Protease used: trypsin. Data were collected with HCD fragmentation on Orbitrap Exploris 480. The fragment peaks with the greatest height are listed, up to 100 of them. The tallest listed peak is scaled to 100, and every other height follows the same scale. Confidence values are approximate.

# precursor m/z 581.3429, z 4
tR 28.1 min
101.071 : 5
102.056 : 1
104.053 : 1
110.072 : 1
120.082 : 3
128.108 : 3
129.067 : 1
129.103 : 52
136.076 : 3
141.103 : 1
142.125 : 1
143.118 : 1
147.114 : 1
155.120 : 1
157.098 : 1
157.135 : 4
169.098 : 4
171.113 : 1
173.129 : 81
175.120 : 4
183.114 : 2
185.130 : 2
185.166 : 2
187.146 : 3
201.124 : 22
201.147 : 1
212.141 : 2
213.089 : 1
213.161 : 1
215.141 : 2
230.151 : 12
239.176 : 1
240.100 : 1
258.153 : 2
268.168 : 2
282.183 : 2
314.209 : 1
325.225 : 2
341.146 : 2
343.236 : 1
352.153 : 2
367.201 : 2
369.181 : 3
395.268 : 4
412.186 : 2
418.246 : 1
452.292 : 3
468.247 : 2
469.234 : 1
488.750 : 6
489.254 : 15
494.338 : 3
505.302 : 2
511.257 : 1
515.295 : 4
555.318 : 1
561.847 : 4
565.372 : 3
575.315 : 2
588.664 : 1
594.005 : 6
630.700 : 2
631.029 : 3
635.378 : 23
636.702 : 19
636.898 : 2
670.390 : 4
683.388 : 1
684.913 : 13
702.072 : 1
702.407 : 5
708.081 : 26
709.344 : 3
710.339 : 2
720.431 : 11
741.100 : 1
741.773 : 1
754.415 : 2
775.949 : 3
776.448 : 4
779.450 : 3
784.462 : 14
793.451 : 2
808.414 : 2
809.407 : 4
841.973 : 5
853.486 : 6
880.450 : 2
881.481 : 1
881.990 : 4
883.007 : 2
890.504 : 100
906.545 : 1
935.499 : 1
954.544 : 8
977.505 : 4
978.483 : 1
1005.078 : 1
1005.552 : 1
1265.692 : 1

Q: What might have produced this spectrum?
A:
  TVLTKPDQAVFLRPQLPGSVR 99%

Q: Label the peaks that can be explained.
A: y16++ at 890.50, a2 at 173.13, y19+++ at 708.08, y11++ at 635.38, b2 at 201.12, y17+++ at 636.70, y14++ at 784.46, y12++ at 684.91, internal TK at 230.15, y13++ at 720.43, b9 at 954.54, y16+++ at 594.01, y8 at 853.49, imm Q at 101.07, y15++ at 841.97, y10++ at 561.85, y14-NH3++ isotope at 776.45, y5 at 515.30, y18+++ at 670.39, y16-NH3++ at 881.99, y1 at 175.12, internal LT-CO at 187.15, imm F at 120.08, y14-NH3++ at 775.95, internal LT at 215.14, internal LPG at 268.17, internal TK-H2O at 212.14, y5++ at 258.15, internal PDQA at 412.19, internal VL-CO at 185.17, internal LTK-H2O at 325.23, internal PDQ at 341.15, b2-H2O at 183.11, y9++ at 505.30, y20+++ at 741.10, y18++ at 1005.08, internal LTK at 343.24, internal PD at 213.09, y4 at 418.25, internal PDQAV at 511.26, internal AV-CO at 143.12, internal AV at 171.11, internal VL at 213.16, b3 at 314.21

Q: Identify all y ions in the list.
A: y1, y4, y5, y8, y9, y10, y11, y12, y13, y14, y15, y16, y17, y18, y19 and y20.

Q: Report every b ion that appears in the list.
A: b2, b3 and b9.

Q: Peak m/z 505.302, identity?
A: m/z: 505.302 | Ion: y9++ | Description: the last 9 residues (RPQLPGSVR), charge 2+